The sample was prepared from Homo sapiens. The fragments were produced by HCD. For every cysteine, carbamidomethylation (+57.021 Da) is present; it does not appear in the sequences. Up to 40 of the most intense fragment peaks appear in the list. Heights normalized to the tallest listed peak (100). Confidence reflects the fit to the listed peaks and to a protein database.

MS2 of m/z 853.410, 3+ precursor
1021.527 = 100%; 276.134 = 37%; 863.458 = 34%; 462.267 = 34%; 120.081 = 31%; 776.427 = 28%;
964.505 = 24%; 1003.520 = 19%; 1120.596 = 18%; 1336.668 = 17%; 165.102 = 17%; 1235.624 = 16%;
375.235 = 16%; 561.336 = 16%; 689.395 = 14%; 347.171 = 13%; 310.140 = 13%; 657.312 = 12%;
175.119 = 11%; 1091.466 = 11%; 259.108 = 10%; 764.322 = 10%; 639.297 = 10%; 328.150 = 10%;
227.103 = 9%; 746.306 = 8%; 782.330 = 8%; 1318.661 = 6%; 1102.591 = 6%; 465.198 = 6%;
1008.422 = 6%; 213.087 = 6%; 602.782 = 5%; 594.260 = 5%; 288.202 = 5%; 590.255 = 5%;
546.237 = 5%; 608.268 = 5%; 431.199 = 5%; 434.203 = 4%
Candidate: FQASSSSSPETLTDVGTSSQVSSLR
P(correct): 99%
Mods: none | Theoretical neutral mass: 2557.2144 Da
Labelled peaks: {"y1": 175.119, "y2": 288.202, "y3": 375.235, "y4": 462.267, "y5": 561.336, "y6": 689.395, "y7": 776.427, "y8": 863.458, "y9": 964.505, "y10": 1021.527, "y11": 1120.596, "y12": 1235.624, "y13": 1336.668, "b2": 276.134, "b3": 347.171, "b4": 434.203, "b6": 608.268, "b8": 782.330, "b10": 1008.422, "y10-H2O": 1003.520, "y11-H2O": 1102.591, "y13-H2O": 1318.661, "b2-NH3": 259.108, "b6-H2O": 590.255, "b8-H2O": 764.322, "b11-H2O": 1091.466, "int(PE)": 227.103, "int(PET-H2O)": 310.140, "int(PET)": 328.150, "int(PETLTD)": 657.312, "imm(F)": 120.081}